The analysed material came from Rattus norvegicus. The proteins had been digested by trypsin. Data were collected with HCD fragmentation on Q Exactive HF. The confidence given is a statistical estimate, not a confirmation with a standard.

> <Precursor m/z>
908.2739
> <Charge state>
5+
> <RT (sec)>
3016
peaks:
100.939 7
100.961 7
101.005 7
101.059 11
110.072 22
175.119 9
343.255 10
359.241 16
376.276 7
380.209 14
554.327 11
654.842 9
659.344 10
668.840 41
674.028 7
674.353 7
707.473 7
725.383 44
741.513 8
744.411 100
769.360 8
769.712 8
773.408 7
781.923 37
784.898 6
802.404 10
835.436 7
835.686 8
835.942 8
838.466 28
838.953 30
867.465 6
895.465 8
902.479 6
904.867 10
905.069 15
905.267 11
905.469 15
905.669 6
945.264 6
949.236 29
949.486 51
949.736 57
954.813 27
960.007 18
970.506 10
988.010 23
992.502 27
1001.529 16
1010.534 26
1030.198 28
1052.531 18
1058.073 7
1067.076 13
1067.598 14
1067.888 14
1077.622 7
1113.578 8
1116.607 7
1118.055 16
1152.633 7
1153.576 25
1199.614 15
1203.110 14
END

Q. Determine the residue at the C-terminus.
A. Arginine [R].

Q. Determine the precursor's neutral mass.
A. Take the m/z, subtract 1.00728, multiply what remains by 5, and you get 4536.333 Da.

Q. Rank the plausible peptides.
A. (+229.16)-LSQADPETQHLIIGADTIVAMEGQIMGK(+229.16)PC(+57.02)DREDALR - 99%

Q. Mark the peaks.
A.
Imm-H	110.072
y1	175.119
b1	343.255
y3	359.241
y6²⁺	380.209
b10²⁺	668.840
b11²⁺	725.383
b5	744.411
y11²⁺	773.408
b12²⁺	781.923
y19³⁺	802.404
b13²⁺	838.466
y13²⁺	895.465
precursor-NH3⁵⁺	904.867
precursor-NH3⁵⁺ iso1	905.069
precursor-NH3⁵⁺ iso2	905.267
precursor-NH3⁵⁺ iso3	905.469
y24³⁺	954.813
b16²⁺	960.007
b7	970.506
y15²⁺	988.010
y25³⁺	992.502
b17-H2O²⁺	1001.529
b17²⁺	1010.534
y26³⁺	1030.198
y16²⁺	1052.531
b18-H2O²⁺	1058.073
b18²⁺	1067.076
y27³⁺	1067.888
y28³⁺	1113.578
b19²⁺	1116.607
y17²⁺	1118.055
y18²⁺	1153.576
b9	1199.614
y19²⁺	1203.110

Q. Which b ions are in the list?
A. b1, b5, b7, b9, b10, b11, b12, b13, b16, b17, b18 and b19.

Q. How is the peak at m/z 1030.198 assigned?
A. The ion observed at m/z 1030.198 is y26³⁺. It represents the last 26 residues (IIGADTIVAMEGQIMGKPCDREDALR), charge 3+.